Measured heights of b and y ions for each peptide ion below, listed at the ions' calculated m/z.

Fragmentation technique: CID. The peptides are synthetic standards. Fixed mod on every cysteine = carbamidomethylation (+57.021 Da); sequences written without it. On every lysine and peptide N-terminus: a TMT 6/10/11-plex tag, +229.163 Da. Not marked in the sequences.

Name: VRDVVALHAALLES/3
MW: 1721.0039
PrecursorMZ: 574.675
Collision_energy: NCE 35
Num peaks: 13
243.174 6 b2(2+)
329.239 3 b1
399.755 9 b5(2+)
427.243 3 y8(2+)
491.816 9 b7(2+)
560.345 14 b8(2+)
595.864 20 b9(2+)
631.383 37 b10(2+)
687.925 100 b11(2+)
744.467 63 b12(2+)
798.503 6 b5
808.988 6 b13(2+)
924.515 3 y9

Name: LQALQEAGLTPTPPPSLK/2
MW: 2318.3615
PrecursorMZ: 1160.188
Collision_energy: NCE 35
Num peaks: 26
376.276 4 y1
471.313 4 b2
489.360 2 y2
542.350 6 b3
576.392 1 y3
655.434 7 b4
673.445 11 y4
770.497 14 y5
783.493 10 b5
867.550 100 y6
912.535 19 b6
968.598 5 y7
983.572 23 b7
1040.594 28 b8
1065.651 46 y8
1166.698 7 y9
1254.725 52 b10
1279.782 3 y10
1336.804 12 y11
1407.841 8 y12
1452.826 33 b12
1536.883 4 y13
1646.932 1 b14
1664.942 2 y14
1778.026 1 y15
1944.100 2 b17

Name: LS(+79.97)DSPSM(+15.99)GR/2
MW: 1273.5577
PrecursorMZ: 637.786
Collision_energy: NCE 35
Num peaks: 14
232.140 1 y2
343.254 8 b1
379.176 2 y3
466.208 4 y4
510.253 10 b2
563.261 33 y5
625.280 80 b3
650.293 100 y6
712.312 18 b4
765.320 27 y7
809.364 2 b5
932.318 3 y8
1043.432 2 b7
1100.453 3 b8

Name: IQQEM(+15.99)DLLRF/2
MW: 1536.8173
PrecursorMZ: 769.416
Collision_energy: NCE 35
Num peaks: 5
548.355 100 y4
663.382 43 y5
686.876 29 b9(2+)
728.414 43 b4
990.476 57 b6

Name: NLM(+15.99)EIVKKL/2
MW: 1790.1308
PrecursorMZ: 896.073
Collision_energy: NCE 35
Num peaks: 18
344.213 30 b1
457.297 37 b2
489.360 34 y2
529.889 12 y5(2+)
594.410 9 y6(2+)
604.333 9 b3
651.896 16 b7(2+)
667.928 12 y7(2+)
724.470 5 y8(2+)
733.375 26 b4
830.525 97 b8(2+)
846.618 100 y3
945.686 80 y4
1058.770 51 y5
1187.813 34 y6
1302.786 18 b7
1334.848 11 y7
1447.932 8 y8

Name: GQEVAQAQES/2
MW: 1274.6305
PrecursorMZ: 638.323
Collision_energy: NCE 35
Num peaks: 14
235.092 15 y2
363.151 15 y3
415.250 6 b2
434.188 36 y4
544.293 38 b3
562.247 30 y5
643.361 38 b4
714.398 57 b5
732.352 11 y7
842.457 100 b6
861.395 2 y8
913.494 66 b7
989.453 2 y9
1041.553 57 b8

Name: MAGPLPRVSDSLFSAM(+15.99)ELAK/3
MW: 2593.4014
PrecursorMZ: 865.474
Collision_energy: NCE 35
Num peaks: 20
376.276 3 y1
447.313 3 y2
560.397 3 y3
627.347 11 b10(2+)
627.852 12 y9(2+)
671.368 1 y10(2+)
689.440 2 y4
699.406 2 b5
727.405 2 b12(2+)
772.397 2 y12(2+)
800.940 2 b13(2+)
836.475 1 y5
844.456 100 b14(2+)
879.974 3 b15(2+)
953.492 2 b16(2+)
1018.013 4 b17(2+)
1074.555 3 b18(2+)
1110.074 1 b19(2+)
1117.606 2 y19(2+)
1341.729 3 y10

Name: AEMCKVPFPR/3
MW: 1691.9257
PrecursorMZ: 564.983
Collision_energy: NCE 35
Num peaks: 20
175.119 7 y1
272.172 9 y2
301.207 7 b1
308.184 2 y5(2+)
419.240 2 y3
430.250 20 b2
486.813 4 y6(2+)
516.293 36 y4
539.793 50 b5(2+)
589.327 57 b6(2+)
615.361 13 y5
632.349 45 y8(2+)
637.854 11 b7(2+)
696.870 52 y9(2+)
711.388 100 b8(2+)
721.321 5 b4
759.914 33 b9(2+)
972.619 16 y6
1078.579 2 b5
1177.647 2 b6

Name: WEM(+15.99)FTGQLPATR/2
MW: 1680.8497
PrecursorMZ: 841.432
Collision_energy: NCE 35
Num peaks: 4
444.257 50 y4
545.292 100 b2
742.421 50 y7
1238.608 50 b8

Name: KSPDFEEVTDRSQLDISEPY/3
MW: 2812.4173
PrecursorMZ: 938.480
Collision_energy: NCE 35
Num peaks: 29
279.134 12 y2
408.177 1 y3
443.774 14 b4(2+)
581.829 3 b6(2+)
587.428 3 b1
608.293 1 y5
646.350 4 b7(2+)
661.815 1 y11(2+)
695.885 5 b8(2+)
712.339 1 y12(2+)
723.320 1 y6
746.408 2 b9(2+)
771.513 1 b3
803.922 13 b10(2+)
836.404 5 y7
881.972 5 b11(2+)
886.540 5 b4
989.518 9 b13(2+)
1046.060 11 b14(2+)
1103.573 46 b15(2+)
1160.115 44 b16(2+)
1162.651 2 b6
1203.631 20 b17(2+)
1207.595 4 y10
1268.153 100 b18(2+)
1322.622 3 y11
1423.670 1 y12
1606.836 3 b10
1927.892 2 y16

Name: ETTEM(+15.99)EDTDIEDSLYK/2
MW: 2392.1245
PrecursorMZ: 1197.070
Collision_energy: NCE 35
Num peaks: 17
376.276 17 y1
460.260 8 b2
539.339 17 y2
652.423 8 y3
690.351 25 b4
739.455 100 y4
854.482 17 y5
983.525 33 y6
1017.967 33 y15(2+)
1081.456 50 b7
1096.609 50 y7
1297.530 25 b9
1312.683 33 y9
1427.710 8 y10
1539.657 8 b11
1556.753 8 y11
1654.684 42 b12

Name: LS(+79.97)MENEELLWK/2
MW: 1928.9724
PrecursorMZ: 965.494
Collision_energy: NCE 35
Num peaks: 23
343.254 100 b1
376.276 25 y1
510.253 4 b2
562.355 30 y2
580.829 5 y7(2+)
641.293 16 b3
645.351 2 y8(2+)
675.439 14 y3
710.871 4 y9(2+)
770.336 7 b4
788.523 70 y4
794.370 7 y10(2+)
884.379 11 b5
1013.421 4 b6
1046.608 9 y6
1142.464 9 b7
1160.651 12 y7
1255.548 7 b8
1289.694 9 y8
1368.632 9 b9
1420.734 14 y9
1554.711 9 b10
1587.733 4 y10